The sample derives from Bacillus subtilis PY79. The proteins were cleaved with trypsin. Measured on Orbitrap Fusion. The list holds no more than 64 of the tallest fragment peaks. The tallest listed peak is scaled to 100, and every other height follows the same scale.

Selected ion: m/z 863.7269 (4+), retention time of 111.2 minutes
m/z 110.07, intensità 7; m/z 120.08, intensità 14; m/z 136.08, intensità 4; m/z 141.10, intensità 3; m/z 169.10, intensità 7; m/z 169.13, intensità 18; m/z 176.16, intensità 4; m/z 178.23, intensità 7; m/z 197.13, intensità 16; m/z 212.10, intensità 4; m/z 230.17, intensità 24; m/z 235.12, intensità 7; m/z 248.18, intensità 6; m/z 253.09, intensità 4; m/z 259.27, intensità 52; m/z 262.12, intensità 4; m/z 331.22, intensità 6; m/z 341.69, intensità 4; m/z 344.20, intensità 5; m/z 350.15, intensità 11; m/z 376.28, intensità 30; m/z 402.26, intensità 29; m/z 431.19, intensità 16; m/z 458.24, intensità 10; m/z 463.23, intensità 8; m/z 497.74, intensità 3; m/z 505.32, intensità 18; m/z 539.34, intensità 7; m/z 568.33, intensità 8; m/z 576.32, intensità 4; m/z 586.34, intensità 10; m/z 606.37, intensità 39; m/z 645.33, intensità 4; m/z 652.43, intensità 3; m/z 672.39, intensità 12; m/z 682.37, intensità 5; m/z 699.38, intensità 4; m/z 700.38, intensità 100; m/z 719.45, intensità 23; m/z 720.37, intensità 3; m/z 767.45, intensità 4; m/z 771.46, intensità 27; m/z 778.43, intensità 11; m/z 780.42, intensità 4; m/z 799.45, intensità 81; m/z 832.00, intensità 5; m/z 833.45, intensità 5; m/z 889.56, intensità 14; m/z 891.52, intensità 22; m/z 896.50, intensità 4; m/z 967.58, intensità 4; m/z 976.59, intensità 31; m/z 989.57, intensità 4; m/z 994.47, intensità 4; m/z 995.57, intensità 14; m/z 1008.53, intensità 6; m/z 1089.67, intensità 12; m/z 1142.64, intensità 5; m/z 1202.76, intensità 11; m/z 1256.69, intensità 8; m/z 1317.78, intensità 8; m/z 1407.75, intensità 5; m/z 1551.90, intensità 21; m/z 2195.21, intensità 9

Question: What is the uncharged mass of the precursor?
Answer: Using (m/z − 1.00728) × 4, the mass is 3450.878 Da.

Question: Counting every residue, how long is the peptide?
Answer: The peptide is 28 residues long.

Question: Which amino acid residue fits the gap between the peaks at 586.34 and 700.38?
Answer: A difference of 114.04 is observed; it matches asparagine (N), residue mass 114.04.

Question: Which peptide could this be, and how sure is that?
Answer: [+229.1629]-TAPSNVPVFNPAFDITPHDLISGIITEK[+229.1629]
Estimated probability: 0.99
Alternative assignments: -

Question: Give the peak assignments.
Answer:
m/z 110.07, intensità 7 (imm H); m/z 120.08, intensità 14 (imm F); m/z 136.08, intensità 4 (none); m/z 141.10, intensità 3 (AP-CO internal); m/z 169.10, intensità 7 (AP internal); m/z 169.13, intensità 18 (VP-CO internal); m/z 176.16, intensità 4 (none); m/z 178.23, intensità 7 (none); m/z 197.13, intensità 16 (VP internal); m/z 212.10, intensità 4 (NP internal); m/z 230.17, intensità 24 (whole tag); m/z 235.12, intensità 7 (PH internal); m/z 248.18, intensità 6 (none); m/z 253.09, intensità 4 (HD internal); m/z 259.27, intensità 52 (none); m/z 262.12, intensità 4 (FN internal); m/z 331.22, intensità 6 (b1+); m/z 341.69, intensità 4 (none); m/z 344.20, intensità 5 (PVF internal); m/z 350.15, intensità 11 (PHD internal); m/z 376.28, intensità 30 (y1+); m/z 402.26, intensità 29 (b2+); m/z 431.19, intensità 16 (PAFD internal); m/z 458.24, intensità 10 (PVFN internal); m/z 463.23, intensità 8 (PHDL internal); m/z 497.74, intensità 3 (none); m/z 505.32, intensità 18 (y2+); m/z 539.34, intensità 7 (none); m/z 568.33, intensità 8 (b4-H2O+); m/z 576.32, intensità 4 (PHDLI internal); m/z 586.34, intensità 10 (b4+); m/z 606.37, intensità 39 (y3+); m/z 645.33, intensità 4 (PAFDIT internal); m/z 652.43, intensità 3 (none); m/z 672.39, intensità 12 (a5+); m/z 682.37, intensità 5 (b5-H2O+); m/z 699.38, intensità 4 (none); m/z 700.38, intensità 100 (b5+); m/z 719.45, intensità 23 (y4+); m/z 720.37, intensità 3 (none); m/z 767.45, intensità 4 (y12-H2O++); m/z 771.46, intensità 27 (a6+); m/z 778.43, intensità 11 (none); m/z 780.42, intensità 4 (none); m/z 799.45, intensità 81 (b6+); m/z 832.00, intensità 5 (none); m/z 833.45, intensità 5 (none); m/z 889.56, intensità 14 (y6+); m/z 891.52, intensità 22 (none); m/z 896.50, intensità 4 (b7+); m/z 967.58, intensità 4 (a8+); m/z 976.59, intensità 31 (y7+); m/z 989.57, intensità 4 (none); m/z 994.47, intensità 4 (none); m/z 995.57, intensità 14 (b8+); m/z 1008.53, intensità 6 (none); m/z 1089.67, intensità 12 (y8+); m/z 1142.64, intensità 5 (b9+); m/z 1202.76, intensità 11 (y9+); m/z 1256.69, intensità 8 (b10+); m/z 1317.78, intensità 8 (y10+); m/z 1407.75, intensità 5 (b12-NH3+); m/z 1551.90, intensità 21 (y12+); m/z 2195.21, intensità 9 (none)

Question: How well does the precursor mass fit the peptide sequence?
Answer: The expected m/z is 863.7274, making the error -0.6 ppm.